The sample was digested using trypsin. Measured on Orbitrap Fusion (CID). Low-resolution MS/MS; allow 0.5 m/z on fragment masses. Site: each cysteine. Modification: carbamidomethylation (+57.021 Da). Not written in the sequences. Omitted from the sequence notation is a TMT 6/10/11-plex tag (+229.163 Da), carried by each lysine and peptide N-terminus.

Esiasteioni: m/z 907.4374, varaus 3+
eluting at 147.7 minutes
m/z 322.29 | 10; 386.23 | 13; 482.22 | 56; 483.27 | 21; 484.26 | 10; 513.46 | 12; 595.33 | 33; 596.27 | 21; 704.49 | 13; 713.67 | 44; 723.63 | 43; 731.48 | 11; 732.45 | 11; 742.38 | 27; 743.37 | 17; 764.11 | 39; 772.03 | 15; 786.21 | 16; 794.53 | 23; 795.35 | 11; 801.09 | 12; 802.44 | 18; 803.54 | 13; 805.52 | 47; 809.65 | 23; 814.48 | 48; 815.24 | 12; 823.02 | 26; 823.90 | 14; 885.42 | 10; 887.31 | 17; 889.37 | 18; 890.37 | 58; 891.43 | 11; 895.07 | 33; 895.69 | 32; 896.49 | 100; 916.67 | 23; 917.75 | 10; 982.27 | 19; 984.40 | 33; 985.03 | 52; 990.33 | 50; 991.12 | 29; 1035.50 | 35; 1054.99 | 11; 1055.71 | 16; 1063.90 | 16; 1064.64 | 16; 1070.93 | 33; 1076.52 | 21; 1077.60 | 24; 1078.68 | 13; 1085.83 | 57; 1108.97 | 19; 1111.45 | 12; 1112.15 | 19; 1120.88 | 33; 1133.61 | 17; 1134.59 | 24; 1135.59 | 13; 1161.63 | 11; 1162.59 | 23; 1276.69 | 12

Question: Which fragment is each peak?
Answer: y2 +FR = 322.29, y3 +C = 482.22, y4 +L = 595.33, y5 +F = 742.38, y6 +F = 889.37, y9 +GSQ = 1161.63, y13^2+ = 794.53, y14^2+ +G = 823.02, b3 +GIL = 513.46, b5 +SM = 731.48, b6 +A = 802.44, b8 +NC = 1076.52, b9 +G = 1133.61, b12^2+ +PNT = 723.63, b17^2+ = 990.33, b18^2+ +F = 1063.90, b16^2+ or b7 = 916.67, y3 M+1 = 483.27

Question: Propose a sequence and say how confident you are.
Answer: GILSMANCGPNTNGSQFFLCFR
Match confidence: very strong
Close rivals: nothing close

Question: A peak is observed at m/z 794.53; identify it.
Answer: The ion observed at m/z 794.53 is y13^2+. It represents the last 13 residues (PNTNGSQFFLCFR), charge 2+.

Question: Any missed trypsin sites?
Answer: It has none.

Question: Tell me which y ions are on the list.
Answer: y2, y3, y4, y5, y6, y9, y13 and y14.